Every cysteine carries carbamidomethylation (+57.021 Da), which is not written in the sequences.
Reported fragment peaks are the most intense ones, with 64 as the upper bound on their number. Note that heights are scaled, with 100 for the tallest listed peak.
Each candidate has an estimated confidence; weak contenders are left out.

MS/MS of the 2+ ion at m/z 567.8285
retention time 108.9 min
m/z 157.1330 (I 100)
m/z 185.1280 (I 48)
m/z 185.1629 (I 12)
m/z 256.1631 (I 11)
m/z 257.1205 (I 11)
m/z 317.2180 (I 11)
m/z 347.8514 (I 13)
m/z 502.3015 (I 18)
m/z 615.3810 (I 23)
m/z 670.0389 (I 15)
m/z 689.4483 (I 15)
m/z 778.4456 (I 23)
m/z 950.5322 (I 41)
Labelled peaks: a2 = 157.1330, b2 = 185.1280, b3 = 256.1631, y3 = 317.2180, y5 = 502.3015, y6 = 615.3810, y7 = 778.4456, y9 = 950.5322
Possible peptides:
  AIATYLGQAVK (99%)
Modified residues: none
Monoisotopic mass: 1133.6445 Da
Error: -1.8 ppm
Residues whose order the peaks leave open: A1-I2, G7-Q8, A9-K11

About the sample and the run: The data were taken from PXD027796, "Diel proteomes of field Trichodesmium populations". Sample details: organism: Trichodesmium; material: colonies of mixed morphology; setting: open ocean surface, subtropical Atlantic; extract: SDS protein extract, tryptic digest. Enzyme: trypsin. Spectra were acquired on Q Exactive HF.